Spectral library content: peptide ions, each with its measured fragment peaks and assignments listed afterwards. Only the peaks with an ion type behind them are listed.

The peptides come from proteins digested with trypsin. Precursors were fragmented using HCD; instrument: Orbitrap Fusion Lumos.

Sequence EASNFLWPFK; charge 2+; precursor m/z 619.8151
> 86.096(13.1%) "L/I immonium"
> 102.055(4.1%) "a1"
> 120.081(14.7%) "F immonium"
> 129.102(9.9%) "y1-H2O"
> 130.086(6.8%) "y1-NH3"
> 147.113(20.0%) "y1"
> 159.091(5.8%) "W immonium"
> 173.092(20.0%) "a2"
> 183.076(11.9%) "b2-H2O"
> 184.072(7.8%) "int. SN-H2O"
> 201.087(7.9%) "b2"
> 202.082(13.4%) "int. SN"
> 217.133(13.9%) "int. PF-CO"
> 234.124(2.8%) "int. NF-CO"
> 245.128(15.3%) "int. PF"
> 262.118(3.7%) "int. NF"
> 270.108(6.8%) "b3-H2O"
> 276.171(2.7%) "y2-H2O"
> 294.181(18.0%) "y2"
> 349.151(8.3%) "int. SNF"
> 373.223(4.2%) "y3-H2O"
> 375.202(2.9%) "int. NFL"
> 384.151(12.9%) "b4-H2O"
> 391.234(100.0%) "y3"
> 431.207(3.9%) "int. WPF"
> 462.234(2.9%) "int. SNFL"
> 531.219(45.8%) "b5-H2O"
> 549.232(3.2%) "b5"
> 559.302(6.8%) "y4-H2O"
> 560.290(4.6%) "y4-NH3"
> 577.313(40.8%) "y4"
> 690.397(14.3%) "y5"
> 837.464(9.9%) "y6"
> 951.506(3.1%) "y7"
> 1038.539(3.4%) "y8"
Certainty: near certain, 99%